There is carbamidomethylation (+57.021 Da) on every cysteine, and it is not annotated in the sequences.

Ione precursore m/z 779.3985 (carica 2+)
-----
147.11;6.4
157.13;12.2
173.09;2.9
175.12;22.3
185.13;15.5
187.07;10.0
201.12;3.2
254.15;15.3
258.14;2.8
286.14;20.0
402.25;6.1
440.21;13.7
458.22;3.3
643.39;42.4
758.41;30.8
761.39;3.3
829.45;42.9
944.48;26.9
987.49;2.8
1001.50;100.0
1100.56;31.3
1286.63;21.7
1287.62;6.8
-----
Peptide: ATVGEVGN[+0.9840]ADQINIR
Posterior probability: 0.99
Other possibilities: none
Molecular formula: C64H108N20O25
Explained intensity: 89%
Backbone bonds with an ion: 10 of 14
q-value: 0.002
Ion assignments:
b2: 173.09
y1: 175.12
int(GE): 187.07
int(TV): 201.12
b3-18: 254.15
int(TVG): 258.14
int(VGE): 286.14
y3: 402.25
b5-18: 440.21
b5: 458.22
y5: 643.39
y6: 758.41
y7: 829.45
y8: 944.48
y9: 1001.50
y10: 1100.56
y12: 1286.63

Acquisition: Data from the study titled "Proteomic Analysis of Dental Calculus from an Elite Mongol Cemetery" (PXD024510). Sample details: organism: Homo sapiens; material: dental calculus (archaeological); extract: SP3 protein extraction, trypsin digest. Digestion of the proteins employed trypsin. Mass spectrometer: Q Exactive.